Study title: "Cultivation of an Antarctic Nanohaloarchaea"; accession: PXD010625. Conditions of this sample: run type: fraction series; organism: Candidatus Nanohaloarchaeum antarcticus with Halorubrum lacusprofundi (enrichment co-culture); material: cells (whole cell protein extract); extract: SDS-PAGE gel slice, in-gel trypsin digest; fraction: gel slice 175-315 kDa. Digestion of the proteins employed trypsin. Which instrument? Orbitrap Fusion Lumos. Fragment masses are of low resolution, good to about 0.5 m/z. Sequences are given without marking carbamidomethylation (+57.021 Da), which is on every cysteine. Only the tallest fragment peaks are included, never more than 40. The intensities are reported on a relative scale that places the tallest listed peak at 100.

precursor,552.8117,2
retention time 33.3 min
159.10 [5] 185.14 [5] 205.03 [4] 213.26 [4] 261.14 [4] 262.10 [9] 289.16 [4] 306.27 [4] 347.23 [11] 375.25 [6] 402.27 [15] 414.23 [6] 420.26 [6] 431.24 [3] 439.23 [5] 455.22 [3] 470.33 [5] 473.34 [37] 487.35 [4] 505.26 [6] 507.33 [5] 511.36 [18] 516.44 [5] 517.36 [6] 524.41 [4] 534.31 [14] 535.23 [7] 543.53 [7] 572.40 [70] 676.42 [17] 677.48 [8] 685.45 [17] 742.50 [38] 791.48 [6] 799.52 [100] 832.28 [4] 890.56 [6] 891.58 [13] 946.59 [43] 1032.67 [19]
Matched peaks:
b2 159.10
y2 289.16
b3 306.27
y3 402.27
b5 420.26
y4-H2O 455.22
y4 473.34
a6 505.26
y5 572.40
y6 685.45
y7 742.50
y8 799.52
y9 946.59
Likeliest peptide: SAFGGIVALNR 99%
Modified residues: none; Chemical formula: C49H81N15O14; Error: +0.1 ppm; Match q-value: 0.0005; Observed mass: 1103.609 Da